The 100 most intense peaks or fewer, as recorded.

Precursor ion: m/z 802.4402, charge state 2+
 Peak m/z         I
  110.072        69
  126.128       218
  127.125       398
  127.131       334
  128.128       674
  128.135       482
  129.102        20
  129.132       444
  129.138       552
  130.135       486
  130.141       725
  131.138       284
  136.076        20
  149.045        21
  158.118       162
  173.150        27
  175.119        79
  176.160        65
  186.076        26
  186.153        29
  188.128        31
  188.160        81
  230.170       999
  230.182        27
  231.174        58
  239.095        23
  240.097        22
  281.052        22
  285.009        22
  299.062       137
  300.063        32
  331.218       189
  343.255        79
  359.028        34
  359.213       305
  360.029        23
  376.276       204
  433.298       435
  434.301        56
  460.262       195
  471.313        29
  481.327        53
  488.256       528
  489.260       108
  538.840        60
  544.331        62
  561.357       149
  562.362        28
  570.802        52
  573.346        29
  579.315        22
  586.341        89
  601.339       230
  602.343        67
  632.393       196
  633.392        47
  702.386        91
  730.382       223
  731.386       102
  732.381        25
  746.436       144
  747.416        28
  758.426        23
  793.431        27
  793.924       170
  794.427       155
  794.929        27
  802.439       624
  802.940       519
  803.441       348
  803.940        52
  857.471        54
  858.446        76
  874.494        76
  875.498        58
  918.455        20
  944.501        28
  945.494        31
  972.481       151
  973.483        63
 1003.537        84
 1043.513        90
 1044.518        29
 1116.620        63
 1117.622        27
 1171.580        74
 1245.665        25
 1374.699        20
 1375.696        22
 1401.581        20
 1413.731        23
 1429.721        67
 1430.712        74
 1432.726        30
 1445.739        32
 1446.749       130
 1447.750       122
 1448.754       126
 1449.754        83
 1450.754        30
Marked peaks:
230.170  whole tag
130.141  reporter ion
128.128  reporter ion
802.439  p++
129.138  reporter ion
488.256  b2+
802.940  p++ iso1
130.135  reporter ion
128.135  reporter ion
129.132  reporter ion
433.298  y2+
127.125  reporter ion
803.441  p++ iso2
127.131  reporter ion
359.213  b1+
131.138  reporter ion
601.339  b3+
730.382  b4+
126.128  reporter ion
376.276  y1+
632.393  y4+
460.262  a2+
331.218  a1+
793.924  p-NH3++
794.427  p-NH3++ iso1
972.481  b6+
561.357  y3+
746.436  y5+
489.260  b2+ iso1
731.386  b4+ iso1
702.386  a4+
1043.513  b7+
1003.537  y7+
858.446  b5+
874.494  y6+
1171.580  b8+
602.343  b3+ iso1
1116.620  y8+
973.483  b6+ iso1
544.331  y3-NH3+
875.498  y6+ iso1
231.174  whole tag iso1
434.301  y2+ iso1
857.471  y6-NH3+
803.940  p++ iso3
633.392  y4+ iso1
573.346  a3+
1044.518  b7+ iso1
562.362  y3+ iso1
794.929  p-NH3++ iso2
1117.622  y8+ iso1
793.431  p-H2O++
1245.665  y9+
First choice: [TMT6plex]-EELEQNAQGK[TMT6plex] (0.99)
Modifications: a TMT 6/10/11-plex tag on the N-terminus and a TMT 6/10/11-plex tag on K10 | Elemental formula: C62[13C]8H116N16[15N]2O24 | Theoretical neutral mass: 1602.8619 Da | Share of listed intensity explained: 84% | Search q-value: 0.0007 | From protein: Cardiomyopathy-associated protein 5 (Cmya5, Q70KF4) | Location: 389-398 | Stretches of unproven order: none

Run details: The sample originates from Mus musculus. Experimental condition: strain: C57BL/6 background; material: tibialis anterior muscle; health: mixed: healthy and Duchenne muscular dystrophy models; time: 16 weeks of age; multiplexed genotypes: wild type, mdx, mdx52 (3 mice each); fraction: IEF fraction 30. The protease used was trypsin. The mass spectrometer used was Q Exactive, with HCD as the fragmentation method.